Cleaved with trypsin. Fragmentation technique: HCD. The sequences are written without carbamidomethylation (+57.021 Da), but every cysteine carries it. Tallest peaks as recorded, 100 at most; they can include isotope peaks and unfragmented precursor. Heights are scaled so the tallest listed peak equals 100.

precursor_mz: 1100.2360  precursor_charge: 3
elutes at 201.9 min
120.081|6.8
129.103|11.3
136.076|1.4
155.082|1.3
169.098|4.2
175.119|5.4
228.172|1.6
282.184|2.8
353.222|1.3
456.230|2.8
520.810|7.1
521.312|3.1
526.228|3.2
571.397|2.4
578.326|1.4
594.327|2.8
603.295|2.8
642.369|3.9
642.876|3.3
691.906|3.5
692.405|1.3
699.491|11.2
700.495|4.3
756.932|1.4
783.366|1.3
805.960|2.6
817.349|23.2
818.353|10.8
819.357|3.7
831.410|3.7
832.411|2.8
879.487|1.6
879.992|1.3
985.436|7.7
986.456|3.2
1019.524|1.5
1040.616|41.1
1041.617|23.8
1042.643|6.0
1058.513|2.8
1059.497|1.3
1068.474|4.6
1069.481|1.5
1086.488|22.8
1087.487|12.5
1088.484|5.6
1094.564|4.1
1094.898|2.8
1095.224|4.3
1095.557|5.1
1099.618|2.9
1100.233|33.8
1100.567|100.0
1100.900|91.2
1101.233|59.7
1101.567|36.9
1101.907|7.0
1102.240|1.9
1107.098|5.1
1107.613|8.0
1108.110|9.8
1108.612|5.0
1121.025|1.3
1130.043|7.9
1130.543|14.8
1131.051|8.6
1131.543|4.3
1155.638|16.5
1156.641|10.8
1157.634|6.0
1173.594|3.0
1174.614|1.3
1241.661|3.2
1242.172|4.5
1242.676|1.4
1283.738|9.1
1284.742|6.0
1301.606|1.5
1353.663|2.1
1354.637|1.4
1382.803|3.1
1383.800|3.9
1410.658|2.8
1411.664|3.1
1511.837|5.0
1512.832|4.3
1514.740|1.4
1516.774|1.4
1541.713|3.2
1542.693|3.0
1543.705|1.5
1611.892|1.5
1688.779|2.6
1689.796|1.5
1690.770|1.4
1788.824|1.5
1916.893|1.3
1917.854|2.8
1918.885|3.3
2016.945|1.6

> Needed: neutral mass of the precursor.
3297.686 Da. Working: subtract the proton mass 1.00728 from the m/z, then multiply by 3.

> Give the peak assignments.
175.12 (y1), 571.40 (y5), 699.49 (y6), 1040.62 (y9), 520.81 (y9 2+), 1155.64 (y10), 578.33 (y10 2+), 1283.74 (y11), 642.37 (y11 2+), 1382.80 (y12), 691.91 (y12 2+), 1511.84 (y13), 805.96 (y14 2+), 879.49 (y15 2+), 1107.10 (y20 2+), 1241.66 (y23 2+), 526.23 (b4), 817.35 (b6), 985.44 (b8), 1086.49 (b9), 1353.66 (b12), 1410.66 (b13), 1541.71 (b14), 1688.78 (b15), 1916.89 (b17), 1130.04 (b20 2+), 1068.47 (b9-H2O), 1121.03 (b20-H2O 2+), 1094.56 (prec-NH3 3+), 1100.23 (prec 3+), 155.08 (PG internal), 169.10 (PA internal), 228.17 (VK internal), 456.23 (PGLGM internal), 603.30 (PGLGMF internal), 120.08 (Imm-F), 136.08 (Imm-Y), 521.31 (y9 2+ iso1), 642.88 (y11 2+ iso1), 692.41 (y12 2+ iso1), 700.50 (y6 iso1), 818.35 (b6 iso1), 819.36 (b6 iso2), 879.99 (y15 2+ iso1), 1041.62 (y9 iso1), 1069.48 (b9-H2O iso1), 1087.49 (b9 iso1), 1088.48 (b9 iso2), 1094.90 (prec-NH3 3+ iso1), 1095.22 (prec-NH3 3+ iso2), 1095.56 (prec-NH3 3+ iso3), 1100.57 (prec 3+ iso1), 1100.90 (prec 3+ iso2), 1101.23 (prec 3+ iso3), 1130.54 (b20 2+ iso1), 1131.05 (b20 2+ iso2), 1131.54 (b20 2+ iso3), 1156.64 (y10 iso1), 1157.63 (y10 iso2), 1242.17 (y23 2+ iso1), 1242.68 (y23 2+ iso2), 1284.74 (y11 iso1), 1383.80 (y12 iso1), 1411.66 (b13 iso1), 1512.83 (y13 iso1), 1689.80 (b15 iso1)

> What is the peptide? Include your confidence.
{"(-17.03)-QREEYQPATPGLGMFVEVKDPEDKVILAR": "almost certain, 99%"}

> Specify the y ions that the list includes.
y1, y5, y6, y9, y10, y11, y12, y13, y14, y15, y20 and y23.

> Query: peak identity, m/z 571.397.
What appears at m/z 571.397 is y5, namely the last 5 residues (VILAR), charge 1+.